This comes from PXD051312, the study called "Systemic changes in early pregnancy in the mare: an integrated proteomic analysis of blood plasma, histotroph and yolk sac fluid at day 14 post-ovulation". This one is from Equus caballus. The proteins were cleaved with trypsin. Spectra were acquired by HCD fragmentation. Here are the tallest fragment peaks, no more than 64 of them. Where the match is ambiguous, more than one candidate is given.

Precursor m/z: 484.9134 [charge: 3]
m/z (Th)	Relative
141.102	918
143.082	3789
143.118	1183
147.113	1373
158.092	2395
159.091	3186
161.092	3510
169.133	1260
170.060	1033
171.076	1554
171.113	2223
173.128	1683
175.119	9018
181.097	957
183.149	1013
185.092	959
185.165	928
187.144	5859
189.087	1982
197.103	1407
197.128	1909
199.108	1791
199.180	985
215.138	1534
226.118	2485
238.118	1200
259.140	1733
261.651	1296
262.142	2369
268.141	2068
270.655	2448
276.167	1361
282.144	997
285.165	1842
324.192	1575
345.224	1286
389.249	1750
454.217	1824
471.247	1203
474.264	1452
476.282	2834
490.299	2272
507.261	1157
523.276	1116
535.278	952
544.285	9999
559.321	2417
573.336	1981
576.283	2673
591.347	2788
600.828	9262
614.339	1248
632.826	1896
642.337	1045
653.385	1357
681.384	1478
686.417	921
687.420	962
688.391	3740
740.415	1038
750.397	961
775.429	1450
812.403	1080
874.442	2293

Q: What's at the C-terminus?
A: Arginine, written R.

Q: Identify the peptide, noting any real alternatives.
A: STLGRWEM(+15.99)SLTR
Estimated probability: 0.99
Alternatives: none close

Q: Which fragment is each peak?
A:
175.119: y1
276.167: y2
389.249: y3
476.282: y4
576.283: y9²⁺
632.826: y10²⁺
189.087: b2
158.092: y1-NH3
259.140: y2-NH3
559.321: y5-CH4SO
874.442: y7-CH4SO
544.285: y9-CH4SO²⁺
600.828: y10-CH4SO²⁺
171.076: b2-H2O
812.403: b7-H2O
161.092: a2
159.091: imm W

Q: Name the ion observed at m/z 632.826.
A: That peak, m/z 632.826, is y10²⁺: the last 10 residues (LGRWEMSLTR), charge 2+.

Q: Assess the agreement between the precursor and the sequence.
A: Error -0.5 ppm vs. calculated m/z 484.9136.

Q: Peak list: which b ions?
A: b2.